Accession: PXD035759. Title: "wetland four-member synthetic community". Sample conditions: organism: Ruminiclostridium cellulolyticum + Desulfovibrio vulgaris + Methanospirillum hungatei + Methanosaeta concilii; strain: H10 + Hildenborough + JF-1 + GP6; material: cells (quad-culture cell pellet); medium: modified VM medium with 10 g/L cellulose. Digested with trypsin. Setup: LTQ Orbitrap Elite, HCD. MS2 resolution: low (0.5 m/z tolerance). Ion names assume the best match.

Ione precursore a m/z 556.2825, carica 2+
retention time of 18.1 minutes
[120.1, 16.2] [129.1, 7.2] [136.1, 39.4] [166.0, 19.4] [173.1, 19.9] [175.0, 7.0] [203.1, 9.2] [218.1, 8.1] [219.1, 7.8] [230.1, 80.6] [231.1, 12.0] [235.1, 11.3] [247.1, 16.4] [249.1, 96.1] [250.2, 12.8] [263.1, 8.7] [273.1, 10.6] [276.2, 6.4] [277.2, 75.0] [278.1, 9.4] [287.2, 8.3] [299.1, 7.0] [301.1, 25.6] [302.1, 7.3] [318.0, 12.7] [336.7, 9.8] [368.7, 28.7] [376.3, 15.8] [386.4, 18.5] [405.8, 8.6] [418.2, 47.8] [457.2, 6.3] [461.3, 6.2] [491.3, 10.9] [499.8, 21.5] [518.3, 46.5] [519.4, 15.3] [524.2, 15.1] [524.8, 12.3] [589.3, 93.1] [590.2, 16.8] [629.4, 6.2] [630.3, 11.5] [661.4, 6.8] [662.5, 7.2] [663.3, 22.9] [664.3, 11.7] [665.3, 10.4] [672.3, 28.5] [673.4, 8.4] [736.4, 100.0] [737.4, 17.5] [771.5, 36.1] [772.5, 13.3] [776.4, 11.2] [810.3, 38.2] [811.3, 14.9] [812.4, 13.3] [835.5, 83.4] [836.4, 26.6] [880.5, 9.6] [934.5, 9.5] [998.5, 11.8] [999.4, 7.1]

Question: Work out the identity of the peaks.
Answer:
- 136.1: immonium Y
- 175.0: y1
- 249.1: a2
- 276.2: y2
- 277.2: b2
- 368.7: y7++
- 376.3: b3
- 418.2: y8++
- 461.3: y4
- 499.8: y9++
- 518.3: y5
- 519.4: y5 iso1
- 589.3: y6
- 590.2: y6 iso1
- 736.4: y7
- 737.4: y7 iso1
- 835.5: y8
- 998.5: y9
- 999.4: y9 iso1

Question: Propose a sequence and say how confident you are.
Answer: IYVM[Oxidation]AGANTR - 0.99

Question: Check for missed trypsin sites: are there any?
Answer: It has none.

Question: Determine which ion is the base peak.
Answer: That peak, m/z 736.4, is y7: the last 7 residues (MAGANTR), charge 1+.